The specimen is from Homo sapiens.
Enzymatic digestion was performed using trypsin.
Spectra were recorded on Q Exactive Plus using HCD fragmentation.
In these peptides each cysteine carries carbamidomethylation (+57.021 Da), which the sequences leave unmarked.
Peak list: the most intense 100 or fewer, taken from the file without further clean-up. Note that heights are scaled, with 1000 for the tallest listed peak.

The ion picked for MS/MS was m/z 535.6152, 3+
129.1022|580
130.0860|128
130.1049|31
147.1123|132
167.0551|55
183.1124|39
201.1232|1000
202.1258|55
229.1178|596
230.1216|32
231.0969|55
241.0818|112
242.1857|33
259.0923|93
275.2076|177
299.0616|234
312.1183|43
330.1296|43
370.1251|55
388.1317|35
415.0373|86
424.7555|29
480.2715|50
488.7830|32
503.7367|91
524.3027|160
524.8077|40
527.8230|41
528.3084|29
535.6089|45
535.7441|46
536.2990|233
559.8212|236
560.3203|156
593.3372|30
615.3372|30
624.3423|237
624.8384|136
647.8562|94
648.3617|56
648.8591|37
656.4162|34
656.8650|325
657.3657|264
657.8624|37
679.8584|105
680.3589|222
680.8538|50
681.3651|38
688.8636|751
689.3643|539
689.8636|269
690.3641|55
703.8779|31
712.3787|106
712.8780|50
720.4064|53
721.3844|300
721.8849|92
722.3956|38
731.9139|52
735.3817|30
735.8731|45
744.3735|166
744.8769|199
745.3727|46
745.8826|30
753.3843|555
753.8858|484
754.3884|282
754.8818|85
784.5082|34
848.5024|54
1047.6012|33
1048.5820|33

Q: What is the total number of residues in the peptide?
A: The peptide is 14 residues long.

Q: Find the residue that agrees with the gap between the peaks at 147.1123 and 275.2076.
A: The residue matching the gap of 128.0953 is lysine (K), residue mass 128.0950.

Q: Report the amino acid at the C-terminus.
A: Lysine, K.

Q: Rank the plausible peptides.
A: VEEEAAQKNM[Oxidation]ALKK 0.99

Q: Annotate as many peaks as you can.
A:
129.1022 y1-H2O
130.0860 y1-NH3
130.1049 y1-H2O isotope
147.1123 y1
201.1232 a2
202.1258 a2 isotope
229.1178 b2
230.1216 b2 isotope
231.0969 int. EE-CO
241.0818 int. EE-H2O
242.1857 int. LK
259.0923 int. EE
275.2076 y2
312.1183 int. EEA-H2O
330.1296 int. EEA
370.1251 int. EEE-H2O
388.1317 int. EEE
424.7555 y7^2+
480.2715 y8-NH3^2+
488.7830 y8^2+
524.3027 y9^2+
524.8077 y9^2+ isotope
527.8230 y10-CH4SO^2+
559.8212 y10^2+
560.3203 y10^2+ isotope
615.3372 y11-H2O^2+
624.3423 y11^2+
624.8384 y11^2+ isotope
656.8650 y12-CH4SO^2+
657.3657 y12-CH4SO^2+ isotope
657.8624 y12-CH4SO^2+ 2nd isotope
679.8584 y12-H2O^2+
688.8636 y12^2+
689.3643 y12^2+ isotope
689.8636 y12^2+ 2nd isotope
690.3641 y12^2+ 3rd isotope
720.4064 y6
721.3844 y13-CH4SO^2+
721.8849 y13-CH4SO^2+ isotope
744.3735 y13-H2O^2+
744.8769 y13-NH3^2+
745.3727 y13-NH3^2+ isotope
753.3843 y13^2+
753.8858 y13^2+ isotope
754.3884 y13^2+ 2nd isotope
784.5082 y7-CH4SO
848.5024 y7
1047.6012 y9

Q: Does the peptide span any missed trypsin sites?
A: 2, located after K8 and K13.

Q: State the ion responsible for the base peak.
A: That's a2 at m/z 201.1232, in other words the first 2 residues (VE), charge 1+, minus CO.

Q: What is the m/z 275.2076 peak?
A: m/z 275.2076 = y2; the last 2 residues (KK), charge 1+.

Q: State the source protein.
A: Myosin-9 (MYH9, P35579), residues 1092 to 1105.